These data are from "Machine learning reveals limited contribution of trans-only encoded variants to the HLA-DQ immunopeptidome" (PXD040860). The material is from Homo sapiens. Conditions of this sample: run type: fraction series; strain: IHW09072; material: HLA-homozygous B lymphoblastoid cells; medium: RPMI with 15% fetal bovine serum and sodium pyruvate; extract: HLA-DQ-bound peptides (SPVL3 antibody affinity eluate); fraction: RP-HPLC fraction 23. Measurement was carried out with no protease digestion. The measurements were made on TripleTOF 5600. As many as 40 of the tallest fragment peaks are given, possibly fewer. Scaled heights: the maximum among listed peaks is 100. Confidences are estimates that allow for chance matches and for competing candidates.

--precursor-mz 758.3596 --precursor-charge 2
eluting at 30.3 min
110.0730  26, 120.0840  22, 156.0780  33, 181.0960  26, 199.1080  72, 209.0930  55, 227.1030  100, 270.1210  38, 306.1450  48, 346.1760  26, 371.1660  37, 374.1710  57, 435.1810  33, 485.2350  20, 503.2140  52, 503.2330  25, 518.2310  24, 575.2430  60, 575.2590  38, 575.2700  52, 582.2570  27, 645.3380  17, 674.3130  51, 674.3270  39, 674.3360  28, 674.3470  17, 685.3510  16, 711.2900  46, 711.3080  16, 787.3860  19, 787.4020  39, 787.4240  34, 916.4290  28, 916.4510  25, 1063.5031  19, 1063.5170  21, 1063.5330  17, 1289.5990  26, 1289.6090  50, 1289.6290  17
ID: EPPEFEIVGFTNH 99%
Modifications: none
Calculated monoisotopic mass: 1514.7042 Da
Matched intensity: 62%
Bond coverage: 10 of 12
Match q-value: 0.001
Observed mass: 1514.705 Da
Residues whose order the peaks leave open: E1-P2, P3-E4
Peak labels:
110.0730  26 (immonium H), 120.0840  22 (?), 156.0780  33 (y1), 181.0960  26 (?), 199.1080  72 (a2), 209.0930  55 (b2-18), 227.1030  100 (b2), 270.1210  38 (y2), 306.1450  48 (b3-18), 346.1760  26 (?), 371.1660  37 (y3), 374.1710  57 (int PEF), 435.1810  33 (b4-18), 485.2350  20 (?), 503.2140  52 (int PEFE), 503.2330  25 (?), 518.2310  24 (y4), 575.2430  60 (?), 575.2590  38 (y5), 575.2700  52 (?), 582.2570  27 (b5-18), 645.3380  17 (?), 674.3130  51 (?), 674.3270  39 (y6), 674.3360  28 (?), 674.3470  17 (?), 685.3510  16 (?), 711.2900  46 (b6-18), 711.3080  16 (?), 787.3860  19 (?), 787.4020  39 (y7), 787.4240  34 (?), 916.4290  28 (?), 916.4510  25 (y8), 1063.5031  19 (?), 1063.5170  21 (y9), 1063.5330  17 (?), 1289.5990  26 (?), 1289.6090  50 (y11), 1289.6290  17 (?)